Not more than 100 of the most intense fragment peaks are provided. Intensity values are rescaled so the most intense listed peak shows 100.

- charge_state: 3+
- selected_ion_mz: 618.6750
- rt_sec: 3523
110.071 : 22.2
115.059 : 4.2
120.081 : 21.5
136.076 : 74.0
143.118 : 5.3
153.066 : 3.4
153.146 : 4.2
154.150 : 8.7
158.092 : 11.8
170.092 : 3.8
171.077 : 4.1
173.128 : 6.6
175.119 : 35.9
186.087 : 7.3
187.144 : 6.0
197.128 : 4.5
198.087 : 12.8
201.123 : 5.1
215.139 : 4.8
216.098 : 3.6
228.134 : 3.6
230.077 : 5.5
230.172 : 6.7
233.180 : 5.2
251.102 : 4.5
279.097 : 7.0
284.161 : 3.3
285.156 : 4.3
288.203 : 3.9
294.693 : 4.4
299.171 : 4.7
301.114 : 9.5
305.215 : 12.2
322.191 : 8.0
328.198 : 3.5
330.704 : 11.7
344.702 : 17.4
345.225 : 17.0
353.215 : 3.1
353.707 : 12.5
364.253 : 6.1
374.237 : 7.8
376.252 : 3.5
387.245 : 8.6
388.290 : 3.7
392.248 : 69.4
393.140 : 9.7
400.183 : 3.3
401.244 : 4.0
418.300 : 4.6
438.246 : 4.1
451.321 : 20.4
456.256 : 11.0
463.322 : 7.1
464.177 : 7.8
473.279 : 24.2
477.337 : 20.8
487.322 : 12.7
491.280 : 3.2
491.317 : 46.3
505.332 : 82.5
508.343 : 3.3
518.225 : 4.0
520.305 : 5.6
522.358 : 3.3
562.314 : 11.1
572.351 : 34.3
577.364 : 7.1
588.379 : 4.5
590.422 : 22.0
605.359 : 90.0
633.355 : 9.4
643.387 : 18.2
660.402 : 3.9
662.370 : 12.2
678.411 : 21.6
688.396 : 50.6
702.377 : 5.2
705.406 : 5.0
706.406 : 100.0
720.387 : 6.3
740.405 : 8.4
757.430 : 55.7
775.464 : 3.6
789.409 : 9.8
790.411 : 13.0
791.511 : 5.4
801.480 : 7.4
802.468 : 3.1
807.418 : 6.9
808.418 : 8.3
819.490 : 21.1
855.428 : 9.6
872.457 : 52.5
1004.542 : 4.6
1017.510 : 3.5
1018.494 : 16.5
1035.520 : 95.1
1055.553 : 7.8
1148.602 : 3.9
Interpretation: (+304.21)-SVNTIYDNAVQGLR [99%]
PTMs: a TMTpro tag on the N-terminus
Calculated monoisotopic mass: 1852.9968 Da
Precursor error: +3.5 ppm
Explained intensity: 67%
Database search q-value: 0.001
Organism: Homo sapiens
Order taken from the database: none
Peak annotations: {"136.076": "imm Y", "158.092": "y1-NH3", "175.119": "y1", "186.087": "internal NA", "187.144": "internal TI-CO", "197.128": "internal TI-H2O", "198.087": "internal NT-H2O", "215.139": "internal TI", "216.098": "internal NT", "228.134": "internal VQ", "230.077": "internal DN", "251.102": "internal YD-CO", "279.097": "internal YD", "285.156": "internal NAV", "288.203": "y2", "299.171": "internal AVQ", "301.114": "internal DNA", "305.215": "whole tag", "328.198": "y3-NH3", "345.225": "y3", "364.253": "a1", "392.248": "b1", "393.140": "internal YDN", "400.183": "internal DNAV", "456.256": "y4-NH3", "463.322": "a2", "464.177": "internal YDNA", "473.279": "y4", "491.317": "b2", "572.351": "y5", "577.364": "a3", "605.359": "b3", "643.387": "y6", "678.411": "a4", "688.396": "b4-H2O", "706.406": "b4", "740.405": "y7-NH3", "757.430": "y7", "801.480": "b5-H2O", "802.468": "b5-NH3", "819.490": "b5", "855.428": "y8-NH3", "872.457": "y8", "1017.510": "y9-H2O", "1018.494": "y9-NH3", "1035.520": "y9", "1148.602": "y10"}

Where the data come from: This one is from Homo sapiens. Experimental condition: material: cells. Enzyme: trypsin. For these spectra the fragmentation method was HCD.